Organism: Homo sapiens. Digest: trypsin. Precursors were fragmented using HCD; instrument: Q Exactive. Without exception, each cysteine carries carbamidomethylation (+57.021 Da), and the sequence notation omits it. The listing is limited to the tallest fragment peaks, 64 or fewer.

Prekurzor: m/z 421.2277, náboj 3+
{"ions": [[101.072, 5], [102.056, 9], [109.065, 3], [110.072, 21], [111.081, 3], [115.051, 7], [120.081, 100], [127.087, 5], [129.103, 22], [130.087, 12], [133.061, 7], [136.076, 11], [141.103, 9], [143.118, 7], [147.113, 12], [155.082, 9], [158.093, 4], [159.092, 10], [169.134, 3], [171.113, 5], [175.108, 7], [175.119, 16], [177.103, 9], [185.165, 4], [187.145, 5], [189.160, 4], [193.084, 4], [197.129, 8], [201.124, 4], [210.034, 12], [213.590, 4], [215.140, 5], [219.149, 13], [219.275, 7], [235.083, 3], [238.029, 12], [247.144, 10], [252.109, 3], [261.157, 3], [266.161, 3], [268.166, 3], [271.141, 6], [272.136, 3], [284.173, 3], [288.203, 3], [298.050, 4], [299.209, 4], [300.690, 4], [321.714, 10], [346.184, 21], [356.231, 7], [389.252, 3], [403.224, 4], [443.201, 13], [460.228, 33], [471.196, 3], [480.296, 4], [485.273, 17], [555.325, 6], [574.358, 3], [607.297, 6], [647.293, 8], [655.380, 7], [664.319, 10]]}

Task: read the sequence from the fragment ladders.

Taking the precursor at m/z 421.2277 with its charge of 3+, we get a neutral mass of 1260.661 Da.

y ladder from the C-terminus, baseline water + proton = 19.018:
y1 175.119: +156.101 = R
y3 346.184: +171.065 = a mass that would fit G + N
y4 460.228: +114.044 = N
y5 607.297: +147.069 = F
y6 664.319: +57.022 = G
What is left from the last y ion to MH+: 597.35 = a stretch that the mass alone does not identify

Here is the b series, read from the N-terminus and starting from a proton (1.007):
b 356.231: +355.224 = a stretch that the mass alone does not identify
b 485.273: +129.042 = E
b 655.380: +170.107 = a mass that would fit A + V, or G + L/I

Joining the ladders at b 485.273 and y 664.319: 113.08 = L/I

From these steps alone: <gap 355.224>ELGFN<gap 171.065>R. Mass does not tell L from I, so L stands for either.

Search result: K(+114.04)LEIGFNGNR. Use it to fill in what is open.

- K(+114.04)L: calculated 355.222, observed 355.224
- GN: calculated 171.064, observed 171.065
Total: 1260.657 Da calculated, 1260.661 Da from the precursor.

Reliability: 0.99
Assigned peaks: 175.119: y1, 346.184: y3, 460.228: y4, 607.297: y5, 664.319: y6, 356.231: b2, 485.273: b3, 655.380: b5, 158.093: y1-NH3, 272.136: y2-NH3, 443.201: y4-NH3, 647.293: y6-NH3, 143.118: internal IG-CO, 171.113: internal IG, 102.056: imm. E, 120.081: imm. F